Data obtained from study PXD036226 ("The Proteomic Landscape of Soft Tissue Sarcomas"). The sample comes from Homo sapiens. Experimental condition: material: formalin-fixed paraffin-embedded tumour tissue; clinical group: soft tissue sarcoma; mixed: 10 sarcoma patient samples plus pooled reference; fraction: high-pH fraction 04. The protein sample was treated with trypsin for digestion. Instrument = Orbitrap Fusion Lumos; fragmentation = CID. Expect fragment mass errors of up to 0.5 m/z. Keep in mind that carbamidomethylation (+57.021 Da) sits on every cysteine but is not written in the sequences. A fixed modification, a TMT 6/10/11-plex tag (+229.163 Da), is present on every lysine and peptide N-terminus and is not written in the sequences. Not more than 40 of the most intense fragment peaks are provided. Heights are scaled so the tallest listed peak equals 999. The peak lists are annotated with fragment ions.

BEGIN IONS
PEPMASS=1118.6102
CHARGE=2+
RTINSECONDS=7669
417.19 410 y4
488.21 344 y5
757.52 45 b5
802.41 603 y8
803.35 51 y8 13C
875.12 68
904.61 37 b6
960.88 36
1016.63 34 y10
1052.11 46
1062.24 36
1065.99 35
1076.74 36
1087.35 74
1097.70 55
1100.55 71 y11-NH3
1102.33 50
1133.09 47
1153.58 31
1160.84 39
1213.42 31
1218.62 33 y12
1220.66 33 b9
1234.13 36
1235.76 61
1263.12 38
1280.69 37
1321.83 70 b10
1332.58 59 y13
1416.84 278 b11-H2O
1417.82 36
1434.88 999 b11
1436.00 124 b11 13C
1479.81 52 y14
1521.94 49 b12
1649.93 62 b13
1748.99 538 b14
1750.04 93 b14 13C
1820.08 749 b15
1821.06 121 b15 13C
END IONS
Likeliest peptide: LLSTLFNTTTISQVAPGED
Match confidence: firm
PTMs: only the fixed ones
Monoisotopic mass: 2235.1837 Da
Explained intensity: 86%
Bond coverage: 10 of 18
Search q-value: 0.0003
Observed mass: 2235.206 Da
Residues whose order the peaks leave open: L1-L5, P16-D19